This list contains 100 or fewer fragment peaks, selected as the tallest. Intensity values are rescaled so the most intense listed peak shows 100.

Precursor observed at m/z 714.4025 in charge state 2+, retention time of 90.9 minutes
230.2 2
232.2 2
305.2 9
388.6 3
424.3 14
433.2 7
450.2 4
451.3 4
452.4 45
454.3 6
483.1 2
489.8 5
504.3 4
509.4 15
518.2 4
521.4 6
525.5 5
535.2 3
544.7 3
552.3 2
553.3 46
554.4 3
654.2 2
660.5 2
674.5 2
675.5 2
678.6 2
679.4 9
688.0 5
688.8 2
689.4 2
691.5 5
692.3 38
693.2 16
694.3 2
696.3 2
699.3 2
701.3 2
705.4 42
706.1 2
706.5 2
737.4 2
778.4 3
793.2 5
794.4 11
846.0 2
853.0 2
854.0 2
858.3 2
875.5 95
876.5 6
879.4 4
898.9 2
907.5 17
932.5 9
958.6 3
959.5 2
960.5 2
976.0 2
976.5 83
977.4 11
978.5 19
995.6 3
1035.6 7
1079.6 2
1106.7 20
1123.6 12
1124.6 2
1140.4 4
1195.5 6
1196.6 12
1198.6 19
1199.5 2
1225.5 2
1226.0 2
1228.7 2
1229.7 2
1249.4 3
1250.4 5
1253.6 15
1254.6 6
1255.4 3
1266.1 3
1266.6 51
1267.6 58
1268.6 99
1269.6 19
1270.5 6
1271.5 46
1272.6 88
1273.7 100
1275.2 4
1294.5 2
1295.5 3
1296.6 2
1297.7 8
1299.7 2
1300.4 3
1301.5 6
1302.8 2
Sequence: [TMTpro]-FTPSGIAGAFR
Estimated confidence: 99%
Elemental formula: C60[13C]7H103N15[15N]2O17
Backbone bonds with an ion: 10 of 10
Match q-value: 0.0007
Protein: ATP synthase F(0) complex subunit f, mitochondrial (Atp5mf, P56135)
Location: 29-39
Taxon: Mus musculus
Measured neutral mass: 1426.790 Da
Termini: one end was not made by the enzyme
Order not fixed by the main ion series: none
Peak assignments: 305.2 [y2-NH3] | 424.3 [a1] | 433.2 [y4-NH3] | 450.2 [y4] | 452.4 [b1] | 504.3 [y5-NH3] | 521.4 [y5] | 553.3 [b2] | 554.4 [b2 M+1] | 691.5 [y7] | 705.4 [precursor-H2O++] | 737.4 [b4] | 778.4 [y8] | 794.4 [b5] | 875.5 [y9] | 876.5 [y9 M+1] | 907.5 [b6] | 958.6 [y10-H2O] | 960.5 [b7-H2O] | 976.5 [y10] | 977.4 [y10 M+1] | 978.5 [b7] | 1035.6 [b8] | 1106.7 [b9] | 1253.6 [b10] | 1254.6 [b10 M+1]

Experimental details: The sample comes from Mus musculus. Proteomics part of a multi-omics study of retinal aging across nine genetically diverse mouse strains (C57BL/6J, 129S1/SvImJ, NZO/HlLtJ, WSB/EiJ, CAST/EiJ, PWK/PhJ, NOD/ShiLtJ, A/J, BALB/cJ) at 4, 12 and 18+ months in both sexes. Retinal samples were randomized into TMTpro 16-plex multiplexes with a pooled carrier channel, so each run mixes strains and ages. Recorded for this sample: material: retina; mixed conditions: nine mouse strains at 4, 12 and 18 months, both sexes, plus pooled carrier channel. Enzymatic digestion was performed using trypsin. Mass spectrometer: Orbitrap Eclipse. Fragmentation method: CID. Fragments were measured at unit resolution, so match them within 0.5 m/z.